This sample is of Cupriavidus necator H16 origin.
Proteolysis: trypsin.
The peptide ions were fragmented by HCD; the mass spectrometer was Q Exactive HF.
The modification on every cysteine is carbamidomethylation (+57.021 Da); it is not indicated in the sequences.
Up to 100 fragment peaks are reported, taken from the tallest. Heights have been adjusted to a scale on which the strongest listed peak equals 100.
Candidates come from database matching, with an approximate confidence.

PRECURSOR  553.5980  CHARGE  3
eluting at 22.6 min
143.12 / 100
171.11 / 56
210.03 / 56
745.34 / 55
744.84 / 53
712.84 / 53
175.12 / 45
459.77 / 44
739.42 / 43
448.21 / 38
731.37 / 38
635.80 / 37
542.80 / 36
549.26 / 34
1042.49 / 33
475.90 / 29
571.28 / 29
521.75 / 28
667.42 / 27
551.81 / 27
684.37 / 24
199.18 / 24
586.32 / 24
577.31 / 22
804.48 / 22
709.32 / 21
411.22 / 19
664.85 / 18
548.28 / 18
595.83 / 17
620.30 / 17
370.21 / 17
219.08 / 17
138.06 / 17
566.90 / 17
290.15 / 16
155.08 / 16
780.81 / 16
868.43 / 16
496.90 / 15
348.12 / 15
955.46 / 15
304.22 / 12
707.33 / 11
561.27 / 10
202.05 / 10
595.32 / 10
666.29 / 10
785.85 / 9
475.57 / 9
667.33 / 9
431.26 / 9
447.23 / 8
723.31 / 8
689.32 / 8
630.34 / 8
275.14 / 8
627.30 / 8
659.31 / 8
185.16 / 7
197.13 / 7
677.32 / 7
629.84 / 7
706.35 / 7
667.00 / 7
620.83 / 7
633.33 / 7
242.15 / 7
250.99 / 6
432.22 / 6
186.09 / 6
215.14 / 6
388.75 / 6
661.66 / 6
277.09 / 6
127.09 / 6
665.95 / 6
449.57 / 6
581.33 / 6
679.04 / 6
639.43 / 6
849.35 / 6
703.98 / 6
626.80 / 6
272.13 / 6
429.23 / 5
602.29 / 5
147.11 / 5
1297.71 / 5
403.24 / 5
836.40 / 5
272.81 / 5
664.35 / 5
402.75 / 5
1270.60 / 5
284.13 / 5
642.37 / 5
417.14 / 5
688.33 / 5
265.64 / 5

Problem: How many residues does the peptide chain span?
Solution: 15 amino acid residues.

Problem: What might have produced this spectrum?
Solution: AVAM(+15.99)EVSSHGLEQER (prob. 99%)

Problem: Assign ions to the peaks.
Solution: 143.12 is a2, 171.11 is b2, 175.12 is y1, 242.15 is b3, 348.12 is internal AM(+15.99)E, 432.22 is y3, 496.90 is y13(3+), 521.75 is y9(2+), 561.27 is y4, 571.28 is y10(2+), 626.80 is y11-H2O(2+), 627.30 is y11-H2O(2+) 13C, 635.80 is y11(2+), 677.32 is y12-CH4SO(2+), 709.32 is y12(2+), 712.84 is y13-CH4SO(2+), 731.37 is y6, 744.84 is y13(2+), 745.34 is y13(2+) 13C, 868.43 is y7, 955.46 is y8, 1042.49 is y9, 1270.60 is y11